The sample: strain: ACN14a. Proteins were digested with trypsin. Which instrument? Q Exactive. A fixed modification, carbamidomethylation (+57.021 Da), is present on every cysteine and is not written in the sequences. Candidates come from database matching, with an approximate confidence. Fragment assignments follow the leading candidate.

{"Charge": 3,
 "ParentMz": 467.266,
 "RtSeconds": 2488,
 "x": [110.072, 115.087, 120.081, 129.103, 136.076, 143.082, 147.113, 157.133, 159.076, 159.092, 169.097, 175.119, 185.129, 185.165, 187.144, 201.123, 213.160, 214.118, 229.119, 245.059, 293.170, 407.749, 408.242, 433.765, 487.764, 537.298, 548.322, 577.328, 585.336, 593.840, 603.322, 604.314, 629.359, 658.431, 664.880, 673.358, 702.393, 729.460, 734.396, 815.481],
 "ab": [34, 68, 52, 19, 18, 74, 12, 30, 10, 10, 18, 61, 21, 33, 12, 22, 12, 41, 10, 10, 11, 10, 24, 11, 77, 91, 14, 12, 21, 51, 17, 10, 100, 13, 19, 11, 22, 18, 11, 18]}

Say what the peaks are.
y1	175.12
y7++	407.75
y8++	487.76
y9++	537.30
y10++	593.84
y11++	629.36
y12++	664.88
b2	143.08
b3	214.12
a2	115.09
int(AL-CO)	157.13
int(AL)	185.13
int(LV-CO)	185.17
int(EV-CO)	201.12
int(LV)	213.16
int(EV)	229.12

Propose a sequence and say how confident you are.
#1 AAALVCAAEVLRR - 99%